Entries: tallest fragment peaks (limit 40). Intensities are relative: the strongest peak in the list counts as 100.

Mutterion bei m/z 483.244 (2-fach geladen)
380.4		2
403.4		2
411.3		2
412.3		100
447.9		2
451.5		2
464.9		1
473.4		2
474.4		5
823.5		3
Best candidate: AAPGYHM(ox)AK(+4) [65%]
Observed mass: 964.473 Da
Assignments: 823.5 -> y7, 412.3 -> y7^2+, 474.4 -> precursor-H2O^2+

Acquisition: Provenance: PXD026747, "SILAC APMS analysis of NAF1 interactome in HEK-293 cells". Species: Homo sapiens. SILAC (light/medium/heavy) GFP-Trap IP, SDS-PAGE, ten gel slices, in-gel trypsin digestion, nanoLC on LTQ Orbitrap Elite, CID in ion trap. Conditions of this sample: strain: Flp-In T-REx 293; material: cells; time: 3 h induction. The peptides come from proteins digested with trypsin. The instrument was LTQ Orbitrap Elite. Expect fragment mass errors of up to 0.5 m/z.